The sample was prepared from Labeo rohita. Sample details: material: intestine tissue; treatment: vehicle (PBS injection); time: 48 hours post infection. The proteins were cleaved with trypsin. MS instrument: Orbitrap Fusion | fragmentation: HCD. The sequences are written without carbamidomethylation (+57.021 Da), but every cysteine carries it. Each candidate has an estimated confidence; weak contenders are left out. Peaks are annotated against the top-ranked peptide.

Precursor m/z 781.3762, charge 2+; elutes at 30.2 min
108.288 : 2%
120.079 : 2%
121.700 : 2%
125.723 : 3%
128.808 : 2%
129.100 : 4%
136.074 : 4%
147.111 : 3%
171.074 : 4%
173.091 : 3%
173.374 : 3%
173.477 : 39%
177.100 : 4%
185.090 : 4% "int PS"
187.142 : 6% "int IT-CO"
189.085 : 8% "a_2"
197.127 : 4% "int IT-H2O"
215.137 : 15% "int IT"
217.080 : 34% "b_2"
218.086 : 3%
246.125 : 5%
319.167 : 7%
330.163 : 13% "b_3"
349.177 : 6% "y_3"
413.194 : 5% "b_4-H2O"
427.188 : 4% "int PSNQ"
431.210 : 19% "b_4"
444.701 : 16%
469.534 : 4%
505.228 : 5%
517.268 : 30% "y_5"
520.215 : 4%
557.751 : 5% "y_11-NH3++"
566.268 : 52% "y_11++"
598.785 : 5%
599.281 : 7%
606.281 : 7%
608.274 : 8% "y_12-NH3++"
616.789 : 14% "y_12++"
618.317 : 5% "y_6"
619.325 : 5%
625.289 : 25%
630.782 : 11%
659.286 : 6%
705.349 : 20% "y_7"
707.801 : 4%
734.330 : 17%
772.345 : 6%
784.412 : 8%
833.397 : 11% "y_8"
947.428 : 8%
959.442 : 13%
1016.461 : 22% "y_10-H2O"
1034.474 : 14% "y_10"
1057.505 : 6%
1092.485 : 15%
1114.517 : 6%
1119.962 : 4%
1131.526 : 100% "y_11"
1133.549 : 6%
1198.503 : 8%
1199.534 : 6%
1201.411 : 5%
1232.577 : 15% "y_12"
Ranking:
* SEITPSNQSTPASSR (99%)
PTMs: none; Monoisotopic mass: 1560.7380 Da; Error: -0.1 ppm; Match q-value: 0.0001; Protein match: Spectrin beta chain, non-erythrocytic 1-like (ROHU_035131, A0A498LHV0); Species: Labeo rohita; Measured neutral mass: 1560.738 Da